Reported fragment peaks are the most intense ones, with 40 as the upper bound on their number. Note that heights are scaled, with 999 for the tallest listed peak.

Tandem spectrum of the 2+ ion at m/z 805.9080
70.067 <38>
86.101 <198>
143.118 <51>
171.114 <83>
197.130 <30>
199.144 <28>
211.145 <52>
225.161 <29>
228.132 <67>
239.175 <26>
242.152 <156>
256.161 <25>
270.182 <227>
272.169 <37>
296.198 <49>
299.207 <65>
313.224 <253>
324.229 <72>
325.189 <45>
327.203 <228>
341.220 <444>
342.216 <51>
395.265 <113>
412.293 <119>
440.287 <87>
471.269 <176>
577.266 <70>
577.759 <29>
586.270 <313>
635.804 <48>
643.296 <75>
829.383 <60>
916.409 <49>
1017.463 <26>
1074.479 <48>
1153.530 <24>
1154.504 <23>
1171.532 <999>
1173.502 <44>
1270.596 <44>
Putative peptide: VGIAVPGTSGEGDAQPR (confidence 0.99)
Elemental formula: C67H111N21O25
Calculated monoisotopic mass: 1609.8060 Da
Matched intensity: 76%
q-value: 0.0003
Source protein: Uncharacterized protein LOC102654965 (102654965, A0A7M7IKL3)
Protein's organism: Apis mellifera
Order not shown by the fragments: V1-I3, G10-D13, A14-Q15, P16-R17
Peak assignments: 272.17 y2; 471.27 y4; 829.38 y8; 916.41 y9; 1017.46 y10; 1074.48 y11; 1171.53 y12; 586.27 y12(2+); 1270.60 y13; 635.80 y13(2+); 270.18 b3; 341.22 b4; 440.29 b5; 1153.53 y12-H2O; 1154.50 y12-NH3; 577.27 y12-H2O(2+); 577.76 y12-NH3(2+); 313.22 a4; 412.29 a5; 143.12 int(GI-CO); 171.11 int(GI); 197.13 int(VP); 242.15 int(GIA); 325.19 int(AVPG); 70.07 imm(P)

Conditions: Source organism: Apis mellifera. Peptides were produced with trypsin as the protease.